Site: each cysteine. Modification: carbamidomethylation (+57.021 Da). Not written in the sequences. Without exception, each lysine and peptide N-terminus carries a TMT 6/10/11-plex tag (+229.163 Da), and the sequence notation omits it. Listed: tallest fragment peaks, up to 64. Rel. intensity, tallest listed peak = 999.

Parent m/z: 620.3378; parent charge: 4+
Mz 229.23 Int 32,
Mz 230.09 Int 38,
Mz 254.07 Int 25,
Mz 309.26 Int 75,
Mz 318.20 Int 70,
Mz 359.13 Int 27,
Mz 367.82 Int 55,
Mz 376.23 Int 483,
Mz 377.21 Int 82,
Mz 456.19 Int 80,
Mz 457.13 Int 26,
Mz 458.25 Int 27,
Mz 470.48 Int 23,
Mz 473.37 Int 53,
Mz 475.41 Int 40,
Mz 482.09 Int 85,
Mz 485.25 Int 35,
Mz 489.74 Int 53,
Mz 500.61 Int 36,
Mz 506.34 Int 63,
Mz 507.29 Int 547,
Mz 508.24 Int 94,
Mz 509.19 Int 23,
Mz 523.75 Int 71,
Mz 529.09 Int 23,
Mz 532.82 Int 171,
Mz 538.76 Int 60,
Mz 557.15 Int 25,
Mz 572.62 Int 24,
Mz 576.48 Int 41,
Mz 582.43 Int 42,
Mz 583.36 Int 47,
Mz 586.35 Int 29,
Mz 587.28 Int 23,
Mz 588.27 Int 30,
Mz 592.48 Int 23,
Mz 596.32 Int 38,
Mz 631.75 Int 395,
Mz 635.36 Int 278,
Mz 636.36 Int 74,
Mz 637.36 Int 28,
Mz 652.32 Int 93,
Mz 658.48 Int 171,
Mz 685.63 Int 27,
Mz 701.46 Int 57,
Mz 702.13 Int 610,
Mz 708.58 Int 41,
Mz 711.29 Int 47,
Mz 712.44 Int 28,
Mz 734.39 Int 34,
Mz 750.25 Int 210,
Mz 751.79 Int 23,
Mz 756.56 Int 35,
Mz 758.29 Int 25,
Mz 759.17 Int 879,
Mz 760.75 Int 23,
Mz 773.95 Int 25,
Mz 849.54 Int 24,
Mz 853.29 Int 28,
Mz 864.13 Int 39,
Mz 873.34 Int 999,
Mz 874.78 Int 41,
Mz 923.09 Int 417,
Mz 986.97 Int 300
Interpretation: GVVFSEEQRPGTPMVQMK
Posterior probability: 99%
Could also be: none found
Mods: only the fixed ones; Calculated monoisotopic mass: 2477.3176 Da; Share of listed intensity explained: 59%; Backbone bonds with an ion: 7 of 17; Observed mass: 2477.322 Da
Peaks accounted for:
Mz 229.23 Int 32 ?,
Mz 230.09 Int 38 ?,
Mz 254.07 Int 25 ?,
Mz 309.26 Int 75 ?,
Mz 318.20 Int 70 ?,
Mz 359.13 Int 27 ?,
Mz 367.82 Int 55 ?,
Mz 376.23 Int 483 y1,
Mz 377.21 Int 82 y1 13C,
Mz 456.19 Int 80 ?,
Mz 457.13 Int 26 ?,
Mz 458.25 Int 27 ?,
Mz 470.48 Int 23 ?,
Mz 473.37 Int 53 ?,
Mz 475.41 Int 40 ?,
Mz 482.09 Int 85 y6^2,
Mz 485.25 Int 35 b3,
Mz 489.74 Int 53 ?,
Mz 500.61 Int 36 ?,
Mz 506.34 Int 63 ?,
Mz 507.29 Int 547 y2,
Mz 508.24 Int 94 y2 13C,
Mz 509.19 Int 23 ?,
Mz 523.75 Int 71 ?,
Mz 529.09 Int 23 ?,
Mz 532.82 Int 171 ?,
Mz 538.76 Int 60 ?,
Mz 557.15 Int 25 ?,
Mz 572.62 Int 24 ?,
Mz 576.48 Int 41 ?,
Mz 582.43 Int 42 ?,
Mz 583.36 Int 47 ?,
Mz 586.35 Int 29 ?,
Mz 587.28 Int 23 ?,
Mz 588.27 Int 30 ?,
Mz 592.48 Int 23 ?,
Mz 596.32 Int 38 ?,
Mz 631.75 Int 395 b9^2,
Mz 635.36 Int 278 y3,
Mz 636.36 Int 74 y3 13C,
Mz 637.36 Int 28 ?,
Mz 652.32 Int 93 ?,
Mz 658.48 Int 171 ?,
Mz 685.63 Int 27 ?,
Mz 701.46 Int 57 ?,
Mz 702.13 Int 610 ?,
Mz 708.58 Int 41 ?,
Mz 711.29 Int 47 ?,
Mz 712.44 Int 28 ?,
Mz 734.39 Int 34 y4,
Mz 750.25 Int 210 b12-H2O^2 or b12-NH3^2,
Mz 751.79 Int 23 ?,
Mz 756.56 Int 35 ?,
Mz 758.29 Int 25 ?,
Mz 759.17 Int 879 b12^2,
Mz 760.75 Int 23 ?,
Mz 773.95 Int 25 ?,
Mz 849.54 Int 24 ?,
Mz 853.29 Int 28 ?,
Mz 864.13 Int 39 ?,
Mz 873.34 Int 999 b14^2,
Mz 874.78 Int 41 ?,
Mz 923.09 Int 417 ?,
Mz 986.97 Int 300 b16^2

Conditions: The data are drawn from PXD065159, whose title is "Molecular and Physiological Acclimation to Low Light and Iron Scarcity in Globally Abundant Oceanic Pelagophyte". The material is from Pelagomonas calceolata. Recorded for this sample: strain: CCMP1756; material: cells; medium: Aquil synthetic seawater; mixed conditions: iron replete, deplete and resupply at high and low light, day and night, plus pooled reference; fraction: 3. Protease used: trypsin. Data were collected with CID fragmentation on LTQ Orbitrap Velos. Expect fragment mass errors of up to 0.5 m/z.